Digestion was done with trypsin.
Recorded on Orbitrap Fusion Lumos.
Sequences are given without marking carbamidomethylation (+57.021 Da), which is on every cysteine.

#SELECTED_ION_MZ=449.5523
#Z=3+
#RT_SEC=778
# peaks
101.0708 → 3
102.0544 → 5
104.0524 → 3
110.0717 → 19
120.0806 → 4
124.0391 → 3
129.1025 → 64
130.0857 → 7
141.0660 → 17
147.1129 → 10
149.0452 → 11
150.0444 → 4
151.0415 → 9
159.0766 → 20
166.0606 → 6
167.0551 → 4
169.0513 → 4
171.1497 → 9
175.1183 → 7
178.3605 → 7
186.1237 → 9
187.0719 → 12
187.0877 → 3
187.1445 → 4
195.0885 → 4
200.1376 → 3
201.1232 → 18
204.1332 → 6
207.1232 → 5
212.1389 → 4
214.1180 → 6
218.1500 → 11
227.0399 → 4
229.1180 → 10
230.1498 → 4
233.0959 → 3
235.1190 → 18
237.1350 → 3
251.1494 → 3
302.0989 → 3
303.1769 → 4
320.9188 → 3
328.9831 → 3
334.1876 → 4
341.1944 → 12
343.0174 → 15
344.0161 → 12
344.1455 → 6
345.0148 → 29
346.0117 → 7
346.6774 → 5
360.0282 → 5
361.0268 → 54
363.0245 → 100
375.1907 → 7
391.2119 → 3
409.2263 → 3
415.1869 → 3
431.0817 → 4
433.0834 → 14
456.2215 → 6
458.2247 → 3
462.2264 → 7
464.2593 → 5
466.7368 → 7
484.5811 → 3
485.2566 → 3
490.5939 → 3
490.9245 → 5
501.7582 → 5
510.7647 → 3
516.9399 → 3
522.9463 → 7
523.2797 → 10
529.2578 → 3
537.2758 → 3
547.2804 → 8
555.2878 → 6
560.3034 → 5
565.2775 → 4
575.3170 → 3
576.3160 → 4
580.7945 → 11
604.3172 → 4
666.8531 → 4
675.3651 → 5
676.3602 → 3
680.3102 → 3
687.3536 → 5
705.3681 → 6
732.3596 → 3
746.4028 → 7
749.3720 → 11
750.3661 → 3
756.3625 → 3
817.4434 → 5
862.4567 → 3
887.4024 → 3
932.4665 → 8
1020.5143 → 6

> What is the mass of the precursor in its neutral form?
Applying (m/z − 1.00728) × 3 yields 1345.635 Da.

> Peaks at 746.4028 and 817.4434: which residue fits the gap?
The separation is 71.0406, consistent with alanine (A) at residue mass 71.0371.

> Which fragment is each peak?
102.0544  imm. E
129.1025  y1-H2O
130.0857  y1-NH3
147.1129  y1
159.0766  a2
187.0719  b2
200.1376  y2-H2O
201.1232  y2-NH3
218.1500  y2
302.0989  b3
409.2263  y8++
415.1869  b4
458.2247  y4-H2O
466.7368  y9++
523.2797  y10++
529.2578  y5-H2O
547.2804  y5
580.7945  y11++
675.3651  y6
746.4028  y7
817.4434  y8
932.4665  y9

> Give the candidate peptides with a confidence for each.
GEDLDAAKAEEAK
How sure: confident, 99%
Probably co-isolated: TKPHVNVGTIGHVDHGK (4+), giving y2 204.1332, b2 230.1498, y3 341.1944, y4 456.2215, b4 464.2593, y5 555.2878, y7 749.3720, y8 862.4567